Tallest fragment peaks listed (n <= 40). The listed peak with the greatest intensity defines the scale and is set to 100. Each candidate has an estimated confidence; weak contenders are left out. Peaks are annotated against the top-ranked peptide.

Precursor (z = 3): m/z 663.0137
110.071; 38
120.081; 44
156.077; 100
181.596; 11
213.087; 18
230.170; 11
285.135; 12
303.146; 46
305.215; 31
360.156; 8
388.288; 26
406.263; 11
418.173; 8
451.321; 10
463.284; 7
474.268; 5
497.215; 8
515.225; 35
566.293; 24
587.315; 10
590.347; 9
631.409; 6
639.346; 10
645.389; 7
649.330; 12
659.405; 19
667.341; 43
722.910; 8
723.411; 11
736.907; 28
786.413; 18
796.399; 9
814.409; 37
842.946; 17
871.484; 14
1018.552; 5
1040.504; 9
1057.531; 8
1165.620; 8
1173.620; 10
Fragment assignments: 156.077: y1; 303.146: y2; 120.081: imm. F; 667.341: b4; 110.071: imm. H; 814.409: b5; 515.225: y4; 305.215: tag ion; 736.907: b8++; 566.293: b3; 659.405: internal PEK[+304.2071]; 786.413: a5; 213.087: internal PD; 842.946: b10++; 871.484: internal PEK[+304.2071]PD; 285.135: y2-H2O; 649.330: b4-H2O; 406.263: b1; 587.315: y7++; 1173.620: y7; 639.346: a4; 1040.504: b7; 796.399: b5-H2O; 360.156: internal PDF; 418.173: y3; 497.215: y4-H2O; 463.284: b2; 645.389: internal K[+304.2071]PD; 474.268: y5++; 1018.552: internal PEK[+304.2071]PDF
Call: [+304.2071]-TGCTFPEK[+304.2071]PDFH
Confidence in the match: 0.99
Formula: C78[13C]14H137N17[15N]4O25S; Monoisotopic mass: 1986.0166 Da; Error: +1.3 ppm; Share of listed intensity explained: 86%; Bond coverage: 10 of 11; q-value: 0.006; Protein: Adenosine kinase (Adk, P55264); Position in protein: 350-361; Order not fixed by the main ion series: P6-E7

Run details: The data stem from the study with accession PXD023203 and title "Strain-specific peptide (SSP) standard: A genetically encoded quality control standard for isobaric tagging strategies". This sample is of Mus musculus origin. Recorded for this sample: material: liver; mixed channels: liver from 8 mouse strains (129S1/SvImJ, A/J, C57BL/6J, CAST/EiJ, NOD/ShiLtJ, NZO/HlLtJ, PWK/PhJ, WSB/EiJ). Proteins were cut into peptides with trypsin. MS/MS on Orbitrap Eclipse, fragmentation by HCD.